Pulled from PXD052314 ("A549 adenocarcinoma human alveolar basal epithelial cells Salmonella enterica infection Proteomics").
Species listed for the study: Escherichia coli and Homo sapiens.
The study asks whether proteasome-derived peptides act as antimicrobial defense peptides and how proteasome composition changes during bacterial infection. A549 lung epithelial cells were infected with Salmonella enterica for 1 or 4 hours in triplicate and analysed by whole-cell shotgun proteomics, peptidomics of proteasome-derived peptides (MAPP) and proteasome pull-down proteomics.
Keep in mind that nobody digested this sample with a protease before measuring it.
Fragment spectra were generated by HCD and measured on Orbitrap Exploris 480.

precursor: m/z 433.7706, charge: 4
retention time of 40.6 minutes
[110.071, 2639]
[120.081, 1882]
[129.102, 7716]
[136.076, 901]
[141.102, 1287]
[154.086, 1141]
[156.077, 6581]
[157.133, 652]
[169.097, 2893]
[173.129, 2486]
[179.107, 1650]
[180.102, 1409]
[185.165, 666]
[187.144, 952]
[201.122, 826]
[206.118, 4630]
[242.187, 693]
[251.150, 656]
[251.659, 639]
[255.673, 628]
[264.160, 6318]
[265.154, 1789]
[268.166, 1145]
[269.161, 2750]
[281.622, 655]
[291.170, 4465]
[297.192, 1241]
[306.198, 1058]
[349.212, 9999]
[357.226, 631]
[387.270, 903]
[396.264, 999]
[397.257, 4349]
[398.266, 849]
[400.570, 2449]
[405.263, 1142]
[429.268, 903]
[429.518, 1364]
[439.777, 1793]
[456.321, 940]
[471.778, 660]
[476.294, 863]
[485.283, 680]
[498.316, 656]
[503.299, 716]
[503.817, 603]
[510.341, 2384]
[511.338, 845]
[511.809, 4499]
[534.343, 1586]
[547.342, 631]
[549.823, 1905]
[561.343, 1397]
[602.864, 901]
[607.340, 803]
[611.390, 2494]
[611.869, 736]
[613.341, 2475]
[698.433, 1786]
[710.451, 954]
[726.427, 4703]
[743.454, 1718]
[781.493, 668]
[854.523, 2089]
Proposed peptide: SLRQQIKPAVTIKLH
Confidence: 99%
Other possibilities: none close
PTMs: none
Calculated monoisotopic mass: 1731.0519 Da
Bond coverage: 13 of 14
Residues the ladder does not order: S1-L2
Labelled peaks: 110.071 -> immonium H, 141.102 -> PA-28 internal, 156.077 -> y1, 169.097 -> PA internal, 173.129 -> a2, 201.122 -> b2, 242.187 -> IK internal, 251.150 -> y2-18, 255.673 -> y4^2, 268.166 -> PAV internal, 269.161 -> y2, 297.192 -> y5-18^2, 306.198 -> y5^2, 357.226 -> b3, 396.264 -> KPAV internal, 397.257 -> y3, 429.268 -> parent-18^4, 429.518 -> parent-17^4, 439.777 -> y8^2, 456.321 -> TIKL internal, 476.294 -> b8^2, 485.283 -> b4, 503.299 -> b9-17^2, 510.341 -> y4, 511.809 -> b9^2, 561.343 -> b10^2, 602.864 -> b11-18^2, 611.390 -> y5, 611.869 -> b11^2, 613.341 -> b5, 698.433 -> a6, 710.451 -> y6, 726.427 -> b6, 781.493 -> y7, 854.523 -> b7